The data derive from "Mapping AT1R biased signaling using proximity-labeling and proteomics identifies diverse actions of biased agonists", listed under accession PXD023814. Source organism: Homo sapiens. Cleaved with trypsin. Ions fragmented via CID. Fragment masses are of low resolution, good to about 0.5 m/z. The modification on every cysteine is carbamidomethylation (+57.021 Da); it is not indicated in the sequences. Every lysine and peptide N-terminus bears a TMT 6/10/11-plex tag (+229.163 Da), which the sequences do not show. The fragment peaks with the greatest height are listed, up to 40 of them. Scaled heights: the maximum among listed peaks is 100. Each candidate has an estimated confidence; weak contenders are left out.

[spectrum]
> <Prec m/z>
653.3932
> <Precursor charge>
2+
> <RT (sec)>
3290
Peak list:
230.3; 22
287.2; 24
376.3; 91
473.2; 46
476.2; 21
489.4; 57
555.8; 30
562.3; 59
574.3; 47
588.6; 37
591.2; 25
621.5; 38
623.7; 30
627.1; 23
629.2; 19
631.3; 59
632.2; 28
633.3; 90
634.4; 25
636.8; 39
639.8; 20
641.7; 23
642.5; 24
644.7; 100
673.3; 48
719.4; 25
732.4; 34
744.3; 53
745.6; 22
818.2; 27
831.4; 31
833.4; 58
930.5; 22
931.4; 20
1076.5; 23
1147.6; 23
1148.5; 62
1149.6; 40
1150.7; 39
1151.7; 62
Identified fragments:
287.2 → b1
376.3 → y1
473.2 → b2
562.3 → y2
574.3 → b3
633.3 → y3
634.4 → y3 M+1
644.7 → p-H2O 2+
673.3 → b4
732.4 → y4
744.3 → b5
833.4 → y5
930.5 → b6
Call: GWTVAWK
ID confidence: secure
Other candidates: none
Modified residues: only the fixed ones
Elemental formula: C58[13C]8H98N12[15N]2O13
Monoisotopic mass: 1304.7647 Da
Error: +5.5 ppm
Matched intensity: 44%
From protein: Streptavidin (P22629)
Residues: 98-104
Taxon: Streptomyces avidinii
Neutral mass: 1304.772 Da
Stretches of unproven order: none